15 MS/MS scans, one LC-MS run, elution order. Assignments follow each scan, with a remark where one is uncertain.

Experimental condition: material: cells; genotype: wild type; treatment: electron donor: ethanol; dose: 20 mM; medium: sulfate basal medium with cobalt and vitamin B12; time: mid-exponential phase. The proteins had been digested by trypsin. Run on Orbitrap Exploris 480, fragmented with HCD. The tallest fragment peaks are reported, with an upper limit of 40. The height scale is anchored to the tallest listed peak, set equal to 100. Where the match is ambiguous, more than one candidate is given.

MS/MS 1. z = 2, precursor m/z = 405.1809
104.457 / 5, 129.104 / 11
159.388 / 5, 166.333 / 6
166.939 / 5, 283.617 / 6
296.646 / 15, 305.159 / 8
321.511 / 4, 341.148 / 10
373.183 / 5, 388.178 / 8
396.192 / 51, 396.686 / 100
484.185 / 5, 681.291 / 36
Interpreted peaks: none made
Sequence: unidentified

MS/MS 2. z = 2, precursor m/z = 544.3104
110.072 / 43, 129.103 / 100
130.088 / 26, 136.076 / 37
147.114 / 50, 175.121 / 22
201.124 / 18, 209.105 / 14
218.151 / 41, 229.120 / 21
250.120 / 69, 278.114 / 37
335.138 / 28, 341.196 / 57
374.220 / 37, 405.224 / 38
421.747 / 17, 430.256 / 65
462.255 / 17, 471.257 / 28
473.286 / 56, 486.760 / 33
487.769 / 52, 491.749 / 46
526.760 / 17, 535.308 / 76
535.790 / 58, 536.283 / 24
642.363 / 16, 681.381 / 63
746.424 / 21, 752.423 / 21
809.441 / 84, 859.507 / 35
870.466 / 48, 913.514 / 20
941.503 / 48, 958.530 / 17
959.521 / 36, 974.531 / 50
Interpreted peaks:
147.114,y1+
218.151,y2+
746.424,y6+
859.507,y7+
430.256,y7++
974.531,y8+
487.769,y8++
229.120,b2+
870.466,b7+
941.503,b8+
471.257,b8++
129.103,y1-H2O+
130.088,y1-NH3+
421.747,y7-NH3++
462.255,b8-H2O++
201.124,a2+
913.514,a8+
535.308,prec-H2O++
Sequence: IDLDREKAK (prob. 0.75)

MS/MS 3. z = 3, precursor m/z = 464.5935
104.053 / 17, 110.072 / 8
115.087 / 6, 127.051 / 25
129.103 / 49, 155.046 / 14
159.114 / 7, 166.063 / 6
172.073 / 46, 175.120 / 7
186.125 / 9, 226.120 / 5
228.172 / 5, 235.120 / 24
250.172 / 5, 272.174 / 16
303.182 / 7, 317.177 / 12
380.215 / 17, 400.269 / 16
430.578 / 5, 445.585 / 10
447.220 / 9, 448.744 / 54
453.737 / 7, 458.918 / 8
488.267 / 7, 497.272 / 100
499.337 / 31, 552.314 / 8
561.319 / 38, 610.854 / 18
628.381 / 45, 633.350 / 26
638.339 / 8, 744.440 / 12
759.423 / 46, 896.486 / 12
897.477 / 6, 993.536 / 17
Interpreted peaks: none made
Sequence: no peptide assigned

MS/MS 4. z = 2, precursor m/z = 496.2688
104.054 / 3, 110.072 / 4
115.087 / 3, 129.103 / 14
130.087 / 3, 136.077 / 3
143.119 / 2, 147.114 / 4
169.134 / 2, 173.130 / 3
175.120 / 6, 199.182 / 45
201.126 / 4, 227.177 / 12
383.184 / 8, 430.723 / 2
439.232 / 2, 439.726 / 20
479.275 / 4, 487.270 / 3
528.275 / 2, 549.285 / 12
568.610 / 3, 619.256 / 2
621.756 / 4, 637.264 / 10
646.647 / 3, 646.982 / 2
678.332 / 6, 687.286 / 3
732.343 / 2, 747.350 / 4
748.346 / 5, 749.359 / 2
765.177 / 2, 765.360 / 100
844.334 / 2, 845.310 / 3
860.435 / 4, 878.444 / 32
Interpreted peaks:
147.114,y1+
549.285,y4+
678.332,y5+
765.360,y6+
383.184,y6++
878.444,y7+
439.726,y7++
227.177,b2+
129.103,y1-H2O+
130.087,y1-NH3+
747.350,y6-H2O+
860.435,y7-H2O+
430.723,y7-H2O++
199.182,a2+
173.130,internal LS-CO
201.126,internal LS
104.054,imm M
Sequence: ILSEMRDK (prob. 0.95)
Backbone bonds with an ion: 5 of 7
Protein: FAD-binding oxidoreductase (C3Y92_05360, A0A4P6HLB4)

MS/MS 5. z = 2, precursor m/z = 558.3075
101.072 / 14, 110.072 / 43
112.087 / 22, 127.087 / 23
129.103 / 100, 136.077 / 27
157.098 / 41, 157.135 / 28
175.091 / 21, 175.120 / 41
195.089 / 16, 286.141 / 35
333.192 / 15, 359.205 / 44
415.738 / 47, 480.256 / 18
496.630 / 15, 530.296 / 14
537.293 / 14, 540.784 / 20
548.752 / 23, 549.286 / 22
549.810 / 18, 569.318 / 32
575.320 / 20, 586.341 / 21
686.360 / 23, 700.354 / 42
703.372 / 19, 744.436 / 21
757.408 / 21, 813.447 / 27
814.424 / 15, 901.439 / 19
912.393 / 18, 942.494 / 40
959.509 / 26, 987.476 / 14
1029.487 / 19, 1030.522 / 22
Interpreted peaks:
175.120,y1+
359.205,y3+
586.341,y5+
415.738,y7++
959.509,y8+
480.256,y8++
157.098,b2+
286.141,b3+
757.408,b7+
569.318,y5-NH3+
700.354,y6-NH3+
813.447,y7-NH3+
942.494,y8-NH3+
129.103,a2+
112.087,imm R-NH3
Sequence: GVELMARPSR (prob. 0.85)
Backbone bonds with an ion: 5 of 9
Protein: Diadenylate cyclase (dacA, A0A4P6HP72)

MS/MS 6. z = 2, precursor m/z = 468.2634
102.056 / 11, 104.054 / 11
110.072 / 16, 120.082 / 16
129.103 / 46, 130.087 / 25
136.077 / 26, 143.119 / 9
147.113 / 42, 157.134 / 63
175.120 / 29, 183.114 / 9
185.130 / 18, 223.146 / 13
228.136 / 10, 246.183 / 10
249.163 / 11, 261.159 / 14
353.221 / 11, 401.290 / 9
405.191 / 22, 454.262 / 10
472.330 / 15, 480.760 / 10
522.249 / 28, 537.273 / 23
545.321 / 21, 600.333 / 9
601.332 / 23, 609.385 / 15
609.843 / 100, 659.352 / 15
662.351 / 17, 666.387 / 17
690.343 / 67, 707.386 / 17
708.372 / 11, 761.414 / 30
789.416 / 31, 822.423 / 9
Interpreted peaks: none made
Sequence: no peptide assigned

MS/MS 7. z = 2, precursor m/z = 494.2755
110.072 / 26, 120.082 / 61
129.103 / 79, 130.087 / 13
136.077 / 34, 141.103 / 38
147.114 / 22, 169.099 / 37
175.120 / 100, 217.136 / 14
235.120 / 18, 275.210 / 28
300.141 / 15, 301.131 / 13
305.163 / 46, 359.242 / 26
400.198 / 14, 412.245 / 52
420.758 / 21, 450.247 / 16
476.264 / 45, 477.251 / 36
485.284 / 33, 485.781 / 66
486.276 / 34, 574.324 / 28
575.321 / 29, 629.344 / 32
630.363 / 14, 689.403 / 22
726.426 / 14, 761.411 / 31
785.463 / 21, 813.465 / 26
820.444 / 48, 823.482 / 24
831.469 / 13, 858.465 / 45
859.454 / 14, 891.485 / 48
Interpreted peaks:
175.120,y1+
859.454,y8+
400.198,y4-NH3+
120.082,imm F
Sequence: KPFTPAGNR (prob. 0.40); QVERVGGNK via the M+1 peak (prob. 0.20)
Another sequence also explains some of the peaks.

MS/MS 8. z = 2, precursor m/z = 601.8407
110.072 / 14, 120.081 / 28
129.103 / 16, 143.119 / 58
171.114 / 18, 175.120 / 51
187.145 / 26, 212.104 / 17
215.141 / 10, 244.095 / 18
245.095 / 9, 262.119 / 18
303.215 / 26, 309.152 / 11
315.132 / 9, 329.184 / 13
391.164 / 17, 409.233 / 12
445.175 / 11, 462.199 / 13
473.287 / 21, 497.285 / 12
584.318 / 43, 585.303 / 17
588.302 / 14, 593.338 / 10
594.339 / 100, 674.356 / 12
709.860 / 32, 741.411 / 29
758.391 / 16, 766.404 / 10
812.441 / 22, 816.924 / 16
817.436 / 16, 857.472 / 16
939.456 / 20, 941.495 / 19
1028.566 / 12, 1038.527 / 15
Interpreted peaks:
175.120,y1+
329.184,b4+
1028.566,b10+
758.391,y6-NH3+
857.472,y7-NH3+
212.104,b3-H2O+
Sequence: GTAVVMEALRR (prob. 0.60)

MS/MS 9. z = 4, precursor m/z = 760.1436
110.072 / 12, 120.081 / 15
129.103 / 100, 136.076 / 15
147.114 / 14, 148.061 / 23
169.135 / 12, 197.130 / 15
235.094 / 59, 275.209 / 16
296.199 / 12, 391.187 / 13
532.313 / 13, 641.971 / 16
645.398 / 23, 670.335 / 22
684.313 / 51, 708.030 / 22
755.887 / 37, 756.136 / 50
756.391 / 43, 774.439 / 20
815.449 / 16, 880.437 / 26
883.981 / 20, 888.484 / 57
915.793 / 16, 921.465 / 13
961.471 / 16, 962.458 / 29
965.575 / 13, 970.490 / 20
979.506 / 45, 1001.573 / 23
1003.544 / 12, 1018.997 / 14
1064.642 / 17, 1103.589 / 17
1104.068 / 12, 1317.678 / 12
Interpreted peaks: none made
Sequence: no confident match

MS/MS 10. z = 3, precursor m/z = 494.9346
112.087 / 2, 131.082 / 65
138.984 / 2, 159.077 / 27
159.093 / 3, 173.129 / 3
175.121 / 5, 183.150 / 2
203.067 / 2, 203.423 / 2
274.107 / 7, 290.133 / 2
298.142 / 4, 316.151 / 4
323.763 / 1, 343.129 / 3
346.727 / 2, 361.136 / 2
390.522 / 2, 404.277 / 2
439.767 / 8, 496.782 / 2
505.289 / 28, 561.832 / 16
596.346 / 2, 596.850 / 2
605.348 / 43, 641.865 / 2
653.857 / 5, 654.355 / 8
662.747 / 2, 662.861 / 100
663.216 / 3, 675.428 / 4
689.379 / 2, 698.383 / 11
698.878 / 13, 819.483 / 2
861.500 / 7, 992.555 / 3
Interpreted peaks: none made
Sequence: unidentified

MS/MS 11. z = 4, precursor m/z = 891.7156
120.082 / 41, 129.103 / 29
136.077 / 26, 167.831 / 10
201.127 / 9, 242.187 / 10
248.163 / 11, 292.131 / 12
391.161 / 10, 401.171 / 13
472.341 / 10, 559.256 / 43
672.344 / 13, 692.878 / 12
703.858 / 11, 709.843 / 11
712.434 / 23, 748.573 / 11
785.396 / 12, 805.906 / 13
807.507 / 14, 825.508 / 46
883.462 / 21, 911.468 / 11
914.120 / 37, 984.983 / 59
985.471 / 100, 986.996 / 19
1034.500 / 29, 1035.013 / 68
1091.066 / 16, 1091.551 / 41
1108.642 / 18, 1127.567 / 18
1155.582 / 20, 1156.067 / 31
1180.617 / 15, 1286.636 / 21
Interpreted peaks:
248.163,y2+
984.983,y18++
1034.500,y19++
1091.066,y20++
1155.582,y21++
712.434,b6+
825.508,b7+
129.103,y1-H2O+
807.507,b7-H2O+
201.127,a2+
401.171,internal VGDE
559.256,internal PAGGFE
120.082,imm F
136.077,imm Y
Sequence: EVLKELIPAGGFELVGDEVYGPKDTDMTAQLTK (prob. 0.60)

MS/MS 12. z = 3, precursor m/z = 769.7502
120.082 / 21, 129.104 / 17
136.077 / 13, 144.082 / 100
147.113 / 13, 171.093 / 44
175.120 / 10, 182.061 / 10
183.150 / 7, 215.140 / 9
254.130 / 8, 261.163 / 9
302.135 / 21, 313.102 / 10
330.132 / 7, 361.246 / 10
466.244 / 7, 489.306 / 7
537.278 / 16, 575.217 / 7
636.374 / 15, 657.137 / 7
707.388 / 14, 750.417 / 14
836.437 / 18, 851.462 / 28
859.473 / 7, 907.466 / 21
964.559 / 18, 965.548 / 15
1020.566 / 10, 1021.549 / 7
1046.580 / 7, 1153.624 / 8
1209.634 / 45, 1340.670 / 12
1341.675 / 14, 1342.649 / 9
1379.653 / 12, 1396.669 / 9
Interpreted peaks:
175.120,y1+
466.244,y3+
537.278,y4+
707.388,y6+
836.437,y7+
907.466,y8+
1020.566,y9+
261.163,b2+
302.135,internal TEA
120.082,imm F
136.077,imm Y
Sequence: FLVEQGAITEAQLAEGLAYQR (prob. 0.90)
Backbone bonds with an ion: 8 of 20
Protein: Uncharacterized protein (C3Y92_18380, A0A4P6HP86)

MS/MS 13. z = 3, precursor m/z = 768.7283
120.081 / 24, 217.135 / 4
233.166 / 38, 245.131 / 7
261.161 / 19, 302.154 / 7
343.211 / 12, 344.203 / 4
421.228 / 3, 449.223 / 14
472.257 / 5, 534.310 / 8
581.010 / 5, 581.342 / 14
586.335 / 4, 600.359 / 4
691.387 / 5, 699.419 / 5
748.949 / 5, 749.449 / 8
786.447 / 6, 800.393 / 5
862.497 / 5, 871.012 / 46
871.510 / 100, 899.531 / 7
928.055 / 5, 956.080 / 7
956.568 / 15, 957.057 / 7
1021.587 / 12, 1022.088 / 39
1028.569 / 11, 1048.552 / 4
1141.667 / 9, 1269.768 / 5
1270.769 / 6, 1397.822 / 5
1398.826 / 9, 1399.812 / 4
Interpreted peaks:
691.387,y5+
1048.552,y8+
800.393,b7+
786.447,y6-H2O+
Sequence: RQEADSLLDDLDELWTKTR (prob. 0.60)
Likely co-fragmented peptide: FIMGIPFVQKIELSLKDAPR, charge 3, m/z 768.11; its peaks: b2+ 261.161, y3+ 343.211, b4+ 449.223, y6+ 699.419, y8+ 899.531, y9+ 1028.569

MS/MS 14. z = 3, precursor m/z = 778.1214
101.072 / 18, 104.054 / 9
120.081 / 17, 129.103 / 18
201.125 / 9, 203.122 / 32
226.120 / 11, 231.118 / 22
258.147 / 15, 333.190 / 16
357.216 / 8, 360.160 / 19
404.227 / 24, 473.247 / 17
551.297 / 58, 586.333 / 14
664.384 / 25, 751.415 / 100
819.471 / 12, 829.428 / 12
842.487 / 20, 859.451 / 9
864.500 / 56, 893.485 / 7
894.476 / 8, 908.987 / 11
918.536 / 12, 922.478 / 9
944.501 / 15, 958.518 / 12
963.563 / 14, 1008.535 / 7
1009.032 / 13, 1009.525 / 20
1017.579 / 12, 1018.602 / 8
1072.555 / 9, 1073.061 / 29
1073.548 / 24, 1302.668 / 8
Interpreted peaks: none made
Sequence: none found
Part of the spectrum fits: MVELLKQPQYKPM(ox)NVAEQVISLFAGTR, charge 4, m/z 777.42; its peaks: b2+ 231.118, y3+ 333.190, b3+ 360.160, y4+ 404.227, b4+ 473.247, y5+ 551.297, y7+ 751.415, y8+ 864.500, y9+ 963.563

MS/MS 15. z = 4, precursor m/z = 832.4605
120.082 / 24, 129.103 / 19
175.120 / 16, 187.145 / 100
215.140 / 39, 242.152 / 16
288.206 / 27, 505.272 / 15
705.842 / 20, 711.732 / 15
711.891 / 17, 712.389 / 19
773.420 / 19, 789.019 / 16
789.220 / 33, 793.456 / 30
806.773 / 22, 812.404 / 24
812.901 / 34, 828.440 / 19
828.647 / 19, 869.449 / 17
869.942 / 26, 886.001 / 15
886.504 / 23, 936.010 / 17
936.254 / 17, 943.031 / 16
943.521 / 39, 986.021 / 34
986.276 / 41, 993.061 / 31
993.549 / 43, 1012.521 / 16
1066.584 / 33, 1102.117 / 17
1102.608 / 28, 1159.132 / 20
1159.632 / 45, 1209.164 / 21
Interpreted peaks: none made
Sequence: unassigned